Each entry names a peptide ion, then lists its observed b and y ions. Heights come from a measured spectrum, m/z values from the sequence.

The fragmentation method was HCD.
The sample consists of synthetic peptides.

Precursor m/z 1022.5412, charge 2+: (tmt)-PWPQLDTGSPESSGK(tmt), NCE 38
327.223	120 [b1]
376.276	230 [y1]
433.297	300 [y2]
513.302	999 [b2]
520.329	200 [y3]
607.361	330 [y4]
610.355	30 [b3]
736.404	30 [y5]
738.414	180 [b4]
766.394	20 [y13(2+)]
833.457	490 [y6]
851.498	60 [b5]
920.489	100 [y7]
966.525	200 [b6]
977.510	130 [y8]
1067.572	30 [b7]
1078.558	260 [y9]
1124.594	30 [b8]
1193.585	120 [y10]
1211.626	60 [b9]
1306.669	60 [y11]
1434.727	20 [y12]
1437.721	20 [b11]
1531.780	150 [y13]

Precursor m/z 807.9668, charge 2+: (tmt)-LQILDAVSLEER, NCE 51
175.119	779 [y1]
304.162	440 [y2]
343.254	779 [b1]
433.204	50 [y3]
471.313	999 [b2]
546.288	40 [y4]
584.397	380 [b3]
633.320	50 [y5]
697.481	110 [b4]
732.389	20 [y6]
803.426	170 [y7]
812.508	559 [b5]
883.545	100 [b6]
918.453	20 [y8]
982.613	10 [b7]
1031.537	10 [y9]

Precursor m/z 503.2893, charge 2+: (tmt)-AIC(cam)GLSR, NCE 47
175.119	999 [y1]
262.151	140 [y2]
301.207	929 [b1]
375.235	40 [y3]
414.291	490 [b2]
432.257	130 [y4]
574.322	340 [b3]
592.287	110 [y5]
631.344	509 [b4]
705.371	80 [y6]
744.428	40 [b5]

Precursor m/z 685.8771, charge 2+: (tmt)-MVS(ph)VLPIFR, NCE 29
175.119	390 [y1]
322.187	90 [y2]
361.211	290 [b1]
460.279	230 [b2]
532.324	999 [y4]
645.408	360 [y5]
744.477	350 [y6]
839.430	599 [b5]
911.475	70 [y7]
1049.567	70 [b7]

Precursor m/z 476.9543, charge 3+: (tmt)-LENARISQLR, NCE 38
175.119	999 [y1]
288.203	83 [y2]
343.254	333 [b1]
407.243	250 [b5(2+)]
416.262	166 [y3]
472.297	583 [b2]
479.283	250 [y8(2+)]
503.294	833 [y4]
507.301	250 [b7(2+)]
543.804	83 [y9(2+)]
571.330	333 [b8(2+)]
586.340	416 [b3]
616.378	500 [y5]
627.872	166 [b9(2+)]
657.377	166 [b4]